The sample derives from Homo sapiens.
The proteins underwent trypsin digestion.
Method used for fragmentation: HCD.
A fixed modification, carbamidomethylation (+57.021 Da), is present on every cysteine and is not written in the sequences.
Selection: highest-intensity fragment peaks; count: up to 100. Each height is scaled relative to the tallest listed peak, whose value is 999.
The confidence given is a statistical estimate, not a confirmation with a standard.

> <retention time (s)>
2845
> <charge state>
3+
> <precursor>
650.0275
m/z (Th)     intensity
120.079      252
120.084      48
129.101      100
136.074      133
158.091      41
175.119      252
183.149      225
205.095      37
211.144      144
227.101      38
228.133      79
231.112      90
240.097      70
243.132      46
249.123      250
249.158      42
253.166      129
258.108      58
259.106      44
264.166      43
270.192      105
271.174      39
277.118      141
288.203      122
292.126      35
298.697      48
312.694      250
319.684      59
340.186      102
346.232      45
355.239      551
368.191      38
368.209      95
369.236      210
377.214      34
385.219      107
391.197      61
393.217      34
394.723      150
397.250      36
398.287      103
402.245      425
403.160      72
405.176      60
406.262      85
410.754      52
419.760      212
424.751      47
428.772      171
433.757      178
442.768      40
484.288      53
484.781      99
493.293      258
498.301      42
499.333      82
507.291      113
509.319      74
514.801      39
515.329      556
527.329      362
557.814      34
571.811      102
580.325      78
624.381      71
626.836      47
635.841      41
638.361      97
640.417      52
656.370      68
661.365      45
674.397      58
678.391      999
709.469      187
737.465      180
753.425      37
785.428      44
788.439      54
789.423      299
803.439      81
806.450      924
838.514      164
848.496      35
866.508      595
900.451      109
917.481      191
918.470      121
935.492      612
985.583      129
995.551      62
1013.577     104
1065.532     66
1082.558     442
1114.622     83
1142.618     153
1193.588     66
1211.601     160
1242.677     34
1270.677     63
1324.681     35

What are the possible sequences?
IRKEPLEFEQYLNLR (0.99)

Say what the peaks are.
* 678.39 = y5
* 806.45 = y6
* 935.49 = y7
* 866.51 = b7
* 515.33 = y4
* 1082.56 = y8
* 402.25 = y3
* 527.33 = b4
* 789.42 = y6-NH3
* 120.08 = imm(F)
* 175.12 = y1
* 249.12 = int. EF-CO
* 312.69 = b5++
* 183.15 = int. PL-CO
* 369.24 = b6++
* 917.48 = y7-H2O
* 709.47 = a6
* 737.47 = b6
* 433.76 = b7++
* 838.51 = a7
* 1211.60 = y9
* 1142.62 = b9
* 211.14 = int. PL
* 277.12 = int. EF
* 136.07 = imm(Y)
* 253.17 = b2-NH3
* 985.58 = a8
* 288.20 = y2
* 918.47 = y7-NH3
* 507.29 = b8++
* 385.22 = y3-NH3
* 270.19 = b2
* 1013.58 = b8
* 398.29 = b3
* 340.19 = int. EPL
* 571.81 = b9++
* 1114.62 = a9
* 499.33 = a4
* 228.13 = int. LN
* 509.32 = b4-H2O
* 624.38 = b5
* 240.10 = int. EQ-H2O
* 1193.59 = y9-H2O
* 1065.53 = y8-NH3
* 1270.68 = b10
* 391.20 = int. YLN
* 405.18 = int. FEQ
* 258.11 = int. EQ
* 424.75 = b7-H2O++
* 626.84 = b10-H2O++
* 243.13 = int. LE
* 661.37 = y5-NH3
* 259.11 = int. EF-H2O
* 264.17 = b4++
* 498.30 = y4-NH3
* 158.09 = y1-NH3
* 635.84 = b10++
* 271.17 = y2-NH3
* 227.10 = int. EP
* 848.50 = b7-H2O
* 1324.68 = y10
* 292.13 = int. QY
* 1242.68 = a10

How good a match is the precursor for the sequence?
+1.5 ppm, based on a calculated m/z of 650.0265.

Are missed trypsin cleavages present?
2 left uncut: after R2 and K3.